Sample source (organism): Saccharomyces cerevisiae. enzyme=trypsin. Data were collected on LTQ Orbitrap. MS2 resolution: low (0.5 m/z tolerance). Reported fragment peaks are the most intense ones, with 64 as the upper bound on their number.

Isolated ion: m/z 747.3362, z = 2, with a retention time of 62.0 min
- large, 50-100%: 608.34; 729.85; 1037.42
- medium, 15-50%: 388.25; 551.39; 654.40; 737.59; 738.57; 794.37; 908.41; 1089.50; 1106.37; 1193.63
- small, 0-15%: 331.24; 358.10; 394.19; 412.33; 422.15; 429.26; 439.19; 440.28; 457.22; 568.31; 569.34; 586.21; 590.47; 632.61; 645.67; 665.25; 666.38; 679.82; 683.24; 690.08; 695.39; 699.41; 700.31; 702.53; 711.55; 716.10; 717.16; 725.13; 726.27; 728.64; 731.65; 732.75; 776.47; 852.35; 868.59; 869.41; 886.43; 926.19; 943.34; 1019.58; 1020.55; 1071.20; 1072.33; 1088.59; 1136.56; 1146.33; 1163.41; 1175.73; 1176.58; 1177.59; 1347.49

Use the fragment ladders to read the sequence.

Converting the precursor at m/z 747.3362 (2+) to neutral mass gives 1492.658 Da.

y ions: C-terminus first, starting mass water plus a proton (19.018):
y ion 331.24: +312.22 = a mass that would fit R + R
y ion 388.25: +57.01 = G
y ion 551.39: +163.14 = Y
y ion 608.34: +56.95 = G
y ion 794.37: +186.03 = W
y ion 908.41: +114.04 = N
y ion 1037.42: +129.01 = E
y ion 1136.56: +99.14 = V
y ion 1193.63: +57.07 = G
From the last y ion up to MH+: 300.04 = perhaps H + Y, or N + W (order unknown)

b series, N-terminal end first, starting from the mass of a proton (1.007):
b ion 358.10: +357.09 = residues left unassigned
b ion 457.22: +99.12 = V
b ion 586.21: +128.99 = E
b ion 700.31: +114.10 = N
b ion 886.43: +186.12 = W
b ion 943.34: +56.91 = G
b ion 1106.37: +163.03 = Y
b ion 1163.41: +57.04 = G
b ion 1347.49: +184.08 = perhaps A + L/I, or P + S (order unknown)
(MH+ - H2O) less the final b ion: 128.16 = K/Q

That gives <gap 300.04>GVENWGYG<gap 184.08>(K/Q); these steps do not settle the rest.

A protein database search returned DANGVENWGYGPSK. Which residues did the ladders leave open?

300.04 Da is DAN, whose residues add up to 300.107.
184.08 Da is PS, whose residues add up to 184.085.
The peptide's calculated mass is 1492.658 Da.

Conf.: almost certain, 99%
Fragment matches: 331.24 -> y3 | 388.25 -> y4 | 551.39 -> y5 | 608.34 -> y6 | 794.37 -> y7 | 908.41 -> y8 | 1037.42 -> y9 | 1136.56 -> y10 | 1193.63 -> y11 | 654.40 -> y12^2 | 358.10 -> b4 | 457.22 -> b5 | 586.21 -> b6 | 700.31 -> b7 | 886.43 -> b8 | 943.34 -> b9 | 1106.37 -> b10 | 1163.41 -> b11 | 1347.49 -> b13 | 776.47 -> y7-H2O | 1019.58 -> y9-H2O | 1020.55 -> y9-NH3 | 1176.58 -> y11-NH3 | 439.19 -> b5-H2O | 440.28 -> b5-NH3 | 568.31 -> b6-H2O | 683.24 -> b7-NH3 | 869.41 -> b8-NH3 | 1088.59 -> b10-H2O | 1089.50 -> b10-NH3 | 429.26 -> a5 | 738.57 -> prec-H2O^2 | 1177.59 -> y11-NH3+i